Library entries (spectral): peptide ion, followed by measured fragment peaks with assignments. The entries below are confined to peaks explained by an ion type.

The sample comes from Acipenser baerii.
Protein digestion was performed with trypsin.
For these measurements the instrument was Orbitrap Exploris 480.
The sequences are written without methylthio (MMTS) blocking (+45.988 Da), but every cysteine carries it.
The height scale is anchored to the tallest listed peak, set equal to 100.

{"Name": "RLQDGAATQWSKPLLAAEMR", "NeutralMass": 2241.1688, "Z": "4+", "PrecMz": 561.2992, "masses": [900.497, 641.337, 577.277, 712.373, 570.299, 506.239, 690.360, 306.162, 159.091, 513.278, 684.380, 613.342, 216.134, 1028.595, 1412.740, 1115.624, 941.482, 435.202, 101.071, 1301.704, 795.414, 813.422, 803.445, 230.114, 175.118, 1214.597, 1127.561, 1530.814, 324.228, 923.470, 1439.744, 289.132, 785.428, 913.487, 198.124, 1196.589, 274.119, 402.212], "heights": [100, 55, 51, 41, 30, 26, 25, 25, 22, 21, 20, 18, 14, 14, 13, 13, 12, 10, 10, 10, 10, 10, 10, 9, 7, 7, 6, 4, 4, 4, 4, 4, 4, 3, 3, 3, 3, 2], "ion": ["y8", "b6", "y5", "b7", "b5", "y4", "y6", "y2", "immonium W", "b4", "a7", "a6", "internal SK", "y9", "y12-NH3", "y10", "b9", "y3", "immonium Q", "y11", "b8-H2O", "b8", "y7", "internal TQ", "y1", "b11", "b10", "y13", "internal PLL", "b9-H2O", "b13", "y2-NH3", "y7-H2O", "a9", "internal SK-H2O", "b11-H2O", "internal WS", "internal WSK"]}
How sure: 99%

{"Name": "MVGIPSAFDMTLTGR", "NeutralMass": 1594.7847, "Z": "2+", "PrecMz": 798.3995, "masses": [1195.578, 288.138, 203.122, 231.116, 373.229, 678.363, 1098.526, 1011.497, 940.461, 1365.683, 1177.569, 120.081, 104.053, 401.222, 238.119, 175.119, 256.130], "heights": [100, 32, 17, 15, 11, 9, 8, 6, 6, 6, 6, 4, 3, 2, 2, 1, 1], "ion": ["y11", "b3", "a2", "b2", "a4", "y6", "y10", "y9", "y8", "y13", "y11-H2O", "immonium F", "immonium M", "b4", "internal PSA-H2O", "y1", "internal PSA"]}
How sure: 99%